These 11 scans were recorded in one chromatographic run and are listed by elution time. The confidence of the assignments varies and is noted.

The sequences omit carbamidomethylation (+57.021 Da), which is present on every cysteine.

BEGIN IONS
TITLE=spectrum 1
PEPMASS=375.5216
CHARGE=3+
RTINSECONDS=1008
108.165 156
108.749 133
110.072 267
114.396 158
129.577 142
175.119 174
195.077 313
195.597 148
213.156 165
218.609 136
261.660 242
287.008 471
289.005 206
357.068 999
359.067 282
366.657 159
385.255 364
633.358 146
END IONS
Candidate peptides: no peptide assigned
Precursor neutral mass: 1123.543 Da

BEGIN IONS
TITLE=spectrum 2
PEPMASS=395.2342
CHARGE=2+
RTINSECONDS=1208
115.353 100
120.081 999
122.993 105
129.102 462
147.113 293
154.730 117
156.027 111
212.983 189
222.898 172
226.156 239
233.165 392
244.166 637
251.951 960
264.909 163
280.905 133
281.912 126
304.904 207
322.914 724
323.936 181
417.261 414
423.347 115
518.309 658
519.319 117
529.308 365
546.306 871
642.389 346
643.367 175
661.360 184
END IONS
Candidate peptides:
  KVGFNPK, 0.35
Precursor neutral mass: 788.454 Da
Matched peaks:
- 120.081: Imm-F
- 129.102: y1-H2O
- 147.113: y1
- 226.156: y2-H2O
- 244.166: y2
- 518.309: a5
- 546.306: b5
- 643.367: b6
- 661.360: y6

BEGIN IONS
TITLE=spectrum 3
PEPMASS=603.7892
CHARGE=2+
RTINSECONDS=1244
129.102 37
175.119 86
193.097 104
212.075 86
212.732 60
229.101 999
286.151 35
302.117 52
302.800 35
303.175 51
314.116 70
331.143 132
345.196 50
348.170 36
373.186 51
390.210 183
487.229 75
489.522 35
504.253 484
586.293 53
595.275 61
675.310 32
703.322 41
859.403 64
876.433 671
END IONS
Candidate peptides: unassigned
Precursor neutral mass: 1205.564 Da

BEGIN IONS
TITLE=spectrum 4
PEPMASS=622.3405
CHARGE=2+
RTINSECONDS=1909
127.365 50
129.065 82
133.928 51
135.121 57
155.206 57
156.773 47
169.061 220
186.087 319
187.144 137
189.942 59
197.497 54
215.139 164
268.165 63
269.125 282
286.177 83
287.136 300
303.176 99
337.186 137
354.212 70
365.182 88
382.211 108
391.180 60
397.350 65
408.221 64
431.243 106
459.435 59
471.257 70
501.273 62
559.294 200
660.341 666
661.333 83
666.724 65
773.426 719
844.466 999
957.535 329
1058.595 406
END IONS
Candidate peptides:
  GQTLALTQQQR, 0.99
Molecular formula: C51H90N18O18
Precursor neutral mass: 1242.666 Da
Matched peaks:
- 169.061: b2-NH3
- 186.087: b2
- 187.144: TL-CO internal
- 215.139: TL internal
- 268.165: TLA-H2O internal
- 269.125: b3-H2O
- 286.177: TLA internal
- 287.136: b3
- 303.176: y2
- 382.211: b4-H2O
- 471.257: b5
- 559.294: y4
- 660.341: y5
- 773.426: y6
- 844.466: y7
- 1058.595: y9

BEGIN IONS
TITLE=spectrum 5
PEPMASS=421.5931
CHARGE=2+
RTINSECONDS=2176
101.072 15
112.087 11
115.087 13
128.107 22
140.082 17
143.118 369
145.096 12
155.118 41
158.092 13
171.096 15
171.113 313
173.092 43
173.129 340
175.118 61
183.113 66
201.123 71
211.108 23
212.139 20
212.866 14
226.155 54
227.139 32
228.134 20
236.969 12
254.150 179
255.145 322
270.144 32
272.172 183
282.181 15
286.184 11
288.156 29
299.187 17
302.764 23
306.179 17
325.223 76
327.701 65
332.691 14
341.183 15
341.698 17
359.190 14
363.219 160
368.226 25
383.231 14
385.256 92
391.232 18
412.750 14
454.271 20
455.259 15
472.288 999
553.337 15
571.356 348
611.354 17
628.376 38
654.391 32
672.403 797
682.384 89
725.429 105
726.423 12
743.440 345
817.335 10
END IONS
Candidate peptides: no peptide assigned
Precursor neutral mass: 841.172 Da
A peptide near this m/z would explain some peaks: VATVSLPR, charge 2, m/z 421.76; its peaks: b2 171.113, y1 175.118, y2 272.172, y3 385.256, y4 472.288, y5 571.356, y6 672.403, y7 743.440

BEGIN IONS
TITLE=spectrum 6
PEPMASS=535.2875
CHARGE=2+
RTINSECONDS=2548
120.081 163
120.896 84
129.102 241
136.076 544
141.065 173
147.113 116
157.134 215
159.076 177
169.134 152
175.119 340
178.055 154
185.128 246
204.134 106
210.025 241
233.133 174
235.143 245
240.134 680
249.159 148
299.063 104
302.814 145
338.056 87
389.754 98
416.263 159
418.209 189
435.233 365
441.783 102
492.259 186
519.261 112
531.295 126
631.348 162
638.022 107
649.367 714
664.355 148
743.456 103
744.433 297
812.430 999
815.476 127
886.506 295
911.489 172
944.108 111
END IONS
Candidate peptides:
  GTVYLTPYR, 0.90
Molecular formula: C50H76N12O14
Precursor neutral mass: 1068.560 Da
Matched peaks:
- 136.076: Imm-Y
- 141.065: b2-H2O
- 159.076: b2
- 175.119: y1
- 240.134: b3-H2O
- 418.209: y3-NH3
- 435.233: y3
- 519.261: y4-NH3
- 631.348: y5-H2O
- 649.367: y5
- 812.430: y6
- 911.489: y7

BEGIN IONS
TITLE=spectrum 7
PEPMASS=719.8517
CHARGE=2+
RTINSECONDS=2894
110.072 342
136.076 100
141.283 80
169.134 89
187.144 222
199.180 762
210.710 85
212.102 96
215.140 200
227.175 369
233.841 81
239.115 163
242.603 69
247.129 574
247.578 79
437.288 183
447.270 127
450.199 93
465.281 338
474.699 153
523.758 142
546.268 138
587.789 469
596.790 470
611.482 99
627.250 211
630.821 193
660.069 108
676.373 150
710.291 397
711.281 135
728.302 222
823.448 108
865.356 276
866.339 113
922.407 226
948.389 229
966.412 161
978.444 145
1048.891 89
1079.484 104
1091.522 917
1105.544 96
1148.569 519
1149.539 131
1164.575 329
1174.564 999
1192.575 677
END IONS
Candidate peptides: unknown
Precursor neutral mass: 1437.689 Da

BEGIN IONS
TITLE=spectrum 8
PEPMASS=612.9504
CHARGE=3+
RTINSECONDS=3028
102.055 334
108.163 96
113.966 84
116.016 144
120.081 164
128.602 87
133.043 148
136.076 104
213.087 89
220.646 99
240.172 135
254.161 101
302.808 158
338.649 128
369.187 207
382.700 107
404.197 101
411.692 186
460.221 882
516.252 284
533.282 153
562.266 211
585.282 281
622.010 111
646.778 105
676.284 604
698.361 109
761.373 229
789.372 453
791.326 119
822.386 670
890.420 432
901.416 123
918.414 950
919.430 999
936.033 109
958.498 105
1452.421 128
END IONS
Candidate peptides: unidentified
Precursor neutral mass: 1835.829 Da

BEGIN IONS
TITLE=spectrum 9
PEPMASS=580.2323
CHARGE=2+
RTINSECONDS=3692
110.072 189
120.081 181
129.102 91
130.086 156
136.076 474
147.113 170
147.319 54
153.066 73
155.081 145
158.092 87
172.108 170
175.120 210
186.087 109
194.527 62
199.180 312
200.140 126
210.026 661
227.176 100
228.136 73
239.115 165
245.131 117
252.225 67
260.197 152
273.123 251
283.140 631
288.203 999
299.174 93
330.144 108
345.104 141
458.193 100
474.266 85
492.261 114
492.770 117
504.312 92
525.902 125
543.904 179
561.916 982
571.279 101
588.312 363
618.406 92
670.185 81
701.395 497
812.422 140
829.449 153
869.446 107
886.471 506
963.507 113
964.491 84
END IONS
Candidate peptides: no peptide assigned
Precursor neutral mass: 1158.450 Da

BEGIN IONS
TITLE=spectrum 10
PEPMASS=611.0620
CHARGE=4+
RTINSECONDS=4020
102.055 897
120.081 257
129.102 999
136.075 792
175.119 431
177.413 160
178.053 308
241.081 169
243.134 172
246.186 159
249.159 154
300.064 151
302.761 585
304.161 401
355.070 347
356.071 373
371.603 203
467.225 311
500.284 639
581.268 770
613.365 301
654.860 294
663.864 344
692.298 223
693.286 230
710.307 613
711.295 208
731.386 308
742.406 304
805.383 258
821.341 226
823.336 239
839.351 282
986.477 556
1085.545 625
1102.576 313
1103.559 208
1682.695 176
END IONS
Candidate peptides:
  TRLELEEDVKIYLEENYER, 0.99
Molecular formula: C107H169N27O38
Precursor neutral mass: 2440.219 Da
Matched peaks:
- 102.055: Imm-E
- 136.075: Imm-Y
- 175.119: y1
- 243.134: LE internal
- 304.161: y2
- 467.225: y3
- 500.284: b4
- 581.268: y4
- 613.365: b5
- 654.860: b11-H2O^2
- 663.864: b11^2
- 692.298: y5-H2O
- 693.286: y5-NH3
- 710.307: y5
- 742.406: b6
- 821.341: y6-H2O
- 839.351: y6
- 986.477: b8
- 1085.545: b9

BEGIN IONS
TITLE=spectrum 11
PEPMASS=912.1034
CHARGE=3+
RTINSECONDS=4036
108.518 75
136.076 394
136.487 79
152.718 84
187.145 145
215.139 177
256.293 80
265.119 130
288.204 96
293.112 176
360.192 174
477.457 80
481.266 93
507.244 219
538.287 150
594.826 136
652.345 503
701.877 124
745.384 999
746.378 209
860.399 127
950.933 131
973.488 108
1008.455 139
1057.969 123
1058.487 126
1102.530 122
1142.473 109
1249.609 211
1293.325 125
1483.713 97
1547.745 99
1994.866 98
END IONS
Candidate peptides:
  LTYEIVDGNDDHLFEIDPSSGEIR, 0.90
Molecular formula: C119H180N30O44
Precursor neutral mass: 2733.288 Da
Matched peaks:
- 136.076: Imm-Y
- 187.145: a2
- 215.139: b2
- 265.119: TY internal
- 288.204: y2
- 293.112: YE internal
- 360.192: b3-H2O
- 507.244: b4
- 745.384: y7
- 860.399: y8
- 950.933: y17^2
- 973.488: y9
- 1008.455: y18^2
- 1057.969: y19^2
- 1102.530: y10
- 1249.609: y11

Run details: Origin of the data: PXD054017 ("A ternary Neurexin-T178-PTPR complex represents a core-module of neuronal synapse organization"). Species in the dataset: Mus musculus and Rattus norvegicus. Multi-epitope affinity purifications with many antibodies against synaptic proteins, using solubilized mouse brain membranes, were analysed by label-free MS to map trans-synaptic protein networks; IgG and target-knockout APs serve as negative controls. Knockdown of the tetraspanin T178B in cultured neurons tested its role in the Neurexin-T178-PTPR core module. Sample details: genotype: T178B knockdown (shRNA); treatment: affinity purification with anti-PTPRS; method: Q Exactive HF-X, HCD top25. The peptides result from digestion with trypsin.